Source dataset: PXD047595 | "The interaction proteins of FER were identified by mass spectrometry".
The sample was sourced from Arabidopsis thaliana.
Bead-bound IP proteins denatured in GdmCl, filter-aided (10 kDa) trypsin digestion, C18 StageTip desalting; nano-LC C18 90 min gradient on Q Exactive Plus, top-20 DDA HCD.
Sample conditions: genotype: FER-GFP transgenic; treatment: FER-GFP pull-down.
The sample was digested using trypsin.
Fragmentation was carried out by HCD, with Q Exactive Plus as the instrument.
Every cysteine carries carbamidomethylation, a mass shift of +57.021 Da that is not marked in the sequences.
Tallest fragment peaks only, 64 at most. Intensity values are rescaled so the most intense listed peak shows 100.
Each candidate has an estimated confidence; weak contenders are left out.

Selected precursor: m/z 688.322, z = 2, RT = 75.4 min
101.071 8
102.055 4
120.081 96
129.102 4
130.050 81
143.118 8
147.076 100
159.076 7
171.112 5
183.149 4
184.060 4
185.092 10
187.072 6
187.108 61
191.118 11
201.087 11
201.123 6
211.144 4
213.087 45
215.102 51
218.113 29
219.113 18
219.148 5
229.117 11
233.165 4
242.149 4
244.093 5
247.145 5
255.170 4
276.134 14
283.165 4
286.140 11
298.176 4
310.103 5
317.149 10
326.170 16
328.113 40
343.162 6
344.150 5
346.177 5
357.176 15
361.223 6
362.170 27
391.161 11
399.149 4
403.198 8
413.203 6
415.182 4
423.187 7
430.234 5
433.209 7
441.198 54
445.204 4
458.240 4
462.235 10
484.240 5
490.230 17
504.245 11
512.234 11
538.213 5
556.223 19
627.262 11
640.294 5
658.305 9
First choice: DVFAGIDPDLDAQ
Conf.: very strong
Explained intensity: 82% | Bonds covered: 7 of 12 | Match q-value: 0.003 | Cleavage: one end was not made by the enzyme
Annotation: 101.071 (imm(Q)), 120.081 (imm(F)), 130.050 (y1-NH3), 143.118 (internal GI-CO), 147.076 (y1), 159.076 (internal DA-CO), 171.112 (internal GI), 185.092 (internal DP-CO), 187.072 (internal DA), 187.108 (a2), 191.118 (internal FA-CO), 201.087 (y2-NH3), 201.123 (internal ID-CO), 213.087 (internal DP), 215.102 (b2), 218.113 (y2), 219.113 (internal FA), 219.148 (internal VF-CO), 229.117 (internal ID), 242.149 (internal AGI), 247.145 (internal VF), 276.134 (internal FAG), 286.140 (internal GID), 326.170 (internal IDP), 328.113 (internal DPD), 357.176 (internal AGID), 362.170 (b3), 415.182 (internal DLDA), 433.209 (b4), 441.198 (internal IDPD), 462.235 (a5), 490.230 (b5), 512.234 (internal PDLDA), 640.294 (y6-H2O), 658.305 (y6)